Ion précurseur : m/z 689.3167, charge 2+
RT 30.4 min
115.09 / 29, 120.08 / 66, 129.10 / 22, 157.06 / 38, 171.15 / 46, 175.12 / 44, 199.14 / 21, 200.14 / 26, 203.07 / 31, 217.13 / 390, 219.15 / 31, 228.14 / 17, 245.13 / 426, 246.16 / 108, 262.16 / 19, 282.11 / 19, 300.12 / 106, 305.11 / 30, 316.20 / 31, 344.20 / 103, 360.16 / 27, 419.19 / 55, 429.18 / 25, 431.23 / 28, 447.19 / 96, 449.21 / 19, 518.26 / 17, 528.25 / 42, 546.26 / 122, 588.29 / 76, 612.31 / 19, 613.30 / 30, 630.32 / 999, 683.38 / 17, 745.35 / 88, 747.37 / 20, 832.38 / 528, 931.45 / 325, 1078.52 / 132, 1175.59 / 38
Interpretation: SDPFVSDPSAEAR [firm]
Modified residues: none | Molecular formula: C58H88N16O23 | Mass error: -1.4 ppm | Backbone bonds with an ion: 8 of 12 | Observed mass: 1376.619 Da | Residues whose order the peaks leave open: S1-D2, P8-E11
Annotated peaks: imm F (120.08); y(1)+ (175.12); b(2)+ (203.07); int(PF-CO) (217.13); int(PF) (245.13); y(2)+ (246.16); b(3)-H2O+ (282.11); b(3)+ (300.12); int(PFV) (344.20); int(DPF) (360.16); a(4)+ (419.19); b(4)-H2O+ (429.18); int(PFVS) (431.23); b(4)+ (447.19); int(FVSD) (449.21); a(5)+ (518.26); b(5)-H2O+ (528.25); b(5)+ (546.26); y(11)++ (588.29); y(6)-H2O+ (612.31); y(6)-NH3+ (613.30); y(6)+ (630.32); y(7)+ (745.35); y(8)+ (832.38); y(9)+ (931.45); y(10)+ (1078.52)

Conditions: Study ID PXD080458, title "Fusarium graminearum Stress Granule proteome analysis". The sample was obtained from Fusarium graminearum. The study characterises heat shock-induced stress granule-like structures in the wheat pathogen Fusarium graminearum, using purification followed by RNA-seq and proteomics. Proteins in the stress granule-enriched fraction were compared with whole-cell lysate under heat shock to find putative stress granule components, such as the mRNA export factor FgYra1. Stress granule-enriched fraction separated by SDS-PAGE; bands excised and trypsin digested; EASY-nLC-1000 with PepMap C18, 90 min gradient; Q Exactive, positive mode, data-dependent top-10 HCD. Recorded for this sample: extract: stress granule-enriched fraction. Cleavage enzyme: trypsin. Run on Q Exactive.